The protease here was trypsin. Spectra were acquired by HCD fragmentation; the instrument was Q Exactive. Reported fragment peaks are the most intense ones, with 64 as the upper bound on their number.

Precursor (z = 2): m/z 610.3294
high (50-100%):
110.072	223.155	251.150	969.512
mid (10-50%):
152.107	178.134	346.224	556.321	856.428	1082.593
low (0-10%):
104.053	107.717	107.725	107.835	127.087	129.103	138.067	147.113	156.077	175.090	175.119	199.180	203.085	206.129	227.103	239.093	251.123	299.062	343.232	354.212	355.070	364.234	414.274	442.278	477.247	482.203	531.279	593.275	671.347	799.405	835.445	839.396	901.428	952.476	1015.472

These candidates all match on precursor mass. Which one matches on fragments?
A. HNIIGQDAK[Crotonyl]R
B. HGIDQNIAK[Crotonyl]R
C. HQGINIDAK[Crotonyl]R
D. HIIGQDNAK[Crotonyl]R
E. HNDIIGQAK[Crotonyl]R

HIIGQDNAK[Crotonyl]R (D). Number of matched b and y ions: 3 for A, 3 for B, 3 for C, 10 for D and 3 for E.

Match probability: 0.99
What each peak is: 110.072 -> imm. H, 175.119 -> y1, 223.155 -> a2, 251.150 -> b2, 346.224 -> b3-H2O, 354.212 -> y2-NH3, 364.234 -> b3, 442.278 -> y3, 556.321 -> y4, 671.347 -> y5, 799.405 -> y6, 839.396 -> y7-NH3, 856.428 -> y7, 952.476 -> y8-NH3, 969.512 -> y8, 1082.593 -> y9